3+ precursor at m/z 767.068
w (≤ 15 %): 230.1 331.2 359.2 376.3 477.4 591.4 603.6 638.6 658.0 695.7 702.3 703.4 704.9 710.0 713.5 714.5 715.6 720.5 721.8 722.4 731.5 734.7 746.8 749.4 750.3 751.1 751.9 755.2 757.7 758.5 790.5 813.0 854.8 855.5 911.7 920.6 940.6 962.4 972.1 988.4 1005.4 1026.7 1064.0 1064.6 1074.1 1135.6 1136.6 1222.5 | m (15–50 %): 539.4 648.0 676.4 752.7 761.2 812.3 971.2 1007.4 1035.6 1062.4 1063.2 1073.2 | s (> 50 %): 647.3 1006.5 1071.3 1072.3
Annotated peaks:
331.2 a(1)
359.2 b(1)
376.3 y(1)
477.4 y(2)
539.4 y(5)^2+
591.4 y(3)
647.3 y(7)^2+
676.4 b(4)
702.3 y(4)-H2O
703.4 y(4)-NH3
704.9 y(8)^2+
720.5 y(4)
761.2 parent-H2O^3+
790.5 b(10)^2+
812.3 y(10)^2+
854.8 b(11)^2+
920.6 y(12)^2+
971.2 y(13)^2+
1006.5 b(7)
1007.4 b(7) M+1
1222.5 b(9)
Leading candidate: (tmt)-ETSESQDSEK(tmt)ENTK(tmt) - confident, 99%
Molecular formula: C86[13C]12H162N21[15N]3O38 | Share of listed intensity explained: 42% | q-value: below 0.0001 | Source protein: Small ribosomal subunit protein mS31 (MRPS31, Q92665) | Protein positions: 83-96 | Neutral mass: 2298.182 Da | Order not fixed by the main ion series: S3-E4, S5-Q6, S8-E9

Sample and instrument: Organism of origin: Homo sapiens. Peptides were generated by digestion with trypsin. Spectra from Orbitrap Fusion, fragmentation method CID. Fragments were measured at unit resolution, so match them within 0.5 m/z.